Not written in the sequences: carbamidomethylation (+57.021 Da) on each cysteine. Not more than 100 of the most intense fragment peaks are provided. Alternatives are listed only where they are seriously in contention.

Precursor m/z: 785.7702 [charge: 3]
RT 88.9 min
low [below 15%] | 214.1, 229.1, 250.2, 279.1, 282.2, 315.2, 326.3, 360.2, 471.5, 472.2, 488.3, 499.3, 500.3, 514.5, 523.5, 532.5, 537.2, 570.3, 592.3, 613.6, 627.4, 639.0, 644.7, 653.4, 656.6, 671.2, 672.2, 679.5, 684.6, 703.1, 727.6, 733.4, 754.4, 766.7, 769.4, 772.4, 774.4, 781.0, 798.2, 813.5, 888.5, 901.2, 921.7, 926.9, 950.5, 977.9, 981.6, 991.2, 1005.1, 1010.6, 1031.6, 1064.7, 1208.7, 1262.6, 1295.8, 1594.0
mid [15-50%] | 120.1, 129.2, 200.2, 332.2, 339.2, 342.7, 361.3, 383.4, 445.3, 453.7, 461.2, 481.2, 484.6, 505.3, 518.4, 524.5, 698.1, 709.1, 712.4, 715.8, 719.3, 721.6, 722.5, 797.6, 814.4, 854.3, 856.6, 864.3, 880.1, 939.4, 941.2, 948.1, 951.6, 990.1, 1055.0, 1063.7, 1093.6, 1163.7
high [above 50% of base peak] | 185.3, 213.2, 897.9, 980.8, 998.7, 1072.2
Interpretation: LVFTTSLGIEDQALTHALALNK
Confidence in the match: 0.99
Modified residues: none | Intensity explained: 38% | Backbone bonds with an ion: 10 of 21 | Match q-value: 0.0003 | Precursor neutral mass: 2354.289 Da | Residues whose order the peaks leave open: L1-V2, G8-I9, E10-A13, L14-H16, A17-L18, A19-K22
Peak labels: a2 at 185.3; b2 at 213.2; y20^2 at 1072.2; y17^2 at 897.9; y19^2 at 998.7; y9 at 980.8; imm(F) at 120.1; y15^2 at 797.6; y4 at 445.3; b16^2 at 864.3; y18^2 at 948.1; y13^2 at 712.4; y16^2 at 854.3; a3 at 332.2; b4 at 461.2; y15 at 1594.0; b3 at 360.2; y9 iso1 at 981.6; b13-H2O^2 at 679.5

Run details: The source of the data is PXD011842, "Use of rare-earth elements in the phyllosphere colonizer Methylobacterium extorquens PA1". The sample was taken from Methylorubrum extorquens PA1. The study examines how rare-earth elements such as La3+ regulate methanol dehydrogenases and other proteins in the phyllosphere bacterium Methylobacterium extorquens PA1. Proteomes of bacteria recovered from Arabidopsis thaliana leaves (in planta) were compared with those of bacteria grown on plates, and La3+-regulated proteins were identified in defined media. Sample details: strain: PA1; material: bacterial cells. For digestion, trypsin was used. Run on Orbitrap Fusion, fragmented with HCD. Expect fragment mass errors of up to 0.5 m/z.